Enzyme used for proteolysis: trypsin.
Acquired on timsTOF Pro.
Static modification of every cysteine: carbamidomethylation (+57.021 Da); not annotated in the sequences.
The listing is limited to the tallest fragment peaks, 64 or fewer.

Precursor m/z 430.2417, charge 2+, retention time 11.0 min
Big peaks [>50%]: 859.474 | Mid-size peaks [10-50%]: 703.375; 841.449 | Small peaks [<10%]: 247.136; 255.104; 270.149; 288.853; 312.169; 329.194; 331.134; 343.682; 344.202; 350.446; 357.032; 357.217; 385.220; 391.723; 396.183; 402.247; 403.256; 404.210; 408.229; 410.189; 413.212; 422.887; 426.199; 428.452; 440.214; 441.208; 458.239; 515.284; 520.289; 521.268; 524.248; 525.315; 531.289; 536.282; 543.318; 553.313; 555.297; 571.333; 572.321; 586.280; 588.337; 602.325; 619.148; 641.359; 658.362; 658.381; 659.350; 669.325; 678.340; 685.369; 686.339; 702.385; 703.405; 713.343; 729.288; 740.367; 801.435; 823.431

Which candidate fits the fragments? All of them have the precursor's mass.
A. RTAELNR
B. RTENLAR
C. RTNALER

A: RTAELNR.

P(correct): 0.99
Assigned peaks: 312.169 [b3-NH3]; 329.194 [b3]; 343.682 [y6-NH3++]; 385.220 [y3-NH3]; 402.247 [y3]; 441.208 [b4-NH3]; 458.239 [b4]; 531.289 [y4]; 553.313 [b5-H2O]; 602.325 [y5]; 685.369 [b6]; 686.339 [y6-NH3]; 703.375 [y6]; 859.474 [parent]